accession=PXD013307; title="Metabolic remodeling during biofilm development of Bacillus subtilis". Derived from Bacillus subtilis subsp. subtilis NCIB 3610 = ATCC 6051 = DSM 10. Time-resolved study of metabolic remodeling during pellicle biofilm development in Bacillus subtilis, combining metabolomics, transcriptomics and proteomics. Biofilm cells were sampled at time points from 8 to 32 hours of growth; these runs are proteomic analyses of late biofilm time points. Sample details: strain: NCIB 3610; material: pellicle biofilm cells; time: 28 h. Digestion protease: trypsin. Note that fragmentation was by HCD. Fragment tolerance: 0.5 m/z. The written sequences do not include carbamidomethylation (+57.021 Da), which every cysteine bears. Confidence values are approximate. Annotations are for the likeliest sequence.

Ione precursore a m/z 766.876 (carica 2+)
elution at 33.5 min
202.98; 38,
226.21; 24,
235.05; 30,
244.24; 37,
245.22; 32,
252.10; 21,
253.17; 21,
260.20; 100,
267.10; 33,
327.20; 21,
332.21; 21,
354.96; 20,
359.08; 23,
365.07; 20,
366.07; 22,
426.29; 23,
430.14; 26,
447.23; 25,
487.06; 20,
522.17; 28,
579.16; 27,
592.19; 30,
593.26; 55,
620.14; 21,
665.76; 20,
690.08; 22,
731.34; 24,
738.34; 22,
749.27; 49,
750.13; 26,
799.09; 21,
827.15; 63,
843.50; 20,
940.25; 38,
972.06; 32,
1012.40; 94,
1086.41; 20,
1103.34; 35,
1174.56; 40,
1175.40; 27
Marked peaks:
* 260.20 = y2
* 359.08 = y3
* 430.14 = y4
* 593.26 = y5
* 843.50 = y7
* 1086.41 = y9
* 665.76 = y11²⁺
* 731.34 = y12²⁺
* 202.98 = b2
* 332.21 = b3
* 447.23 = b4
* 690.08 = b6
* 827.15 = b7
* 940.25 = b8
* 1103.34 = b9
* 1174.56 = b10
* 1175.40 = b10 iso1
First choice: AMEDQDHIYAVIK - 99%
Mods: none
Calculated mass: 1531.7341 Da
Matched intensity: 47%
Bonds covered: 10 of 12
Neutral mass: 1531.737 Da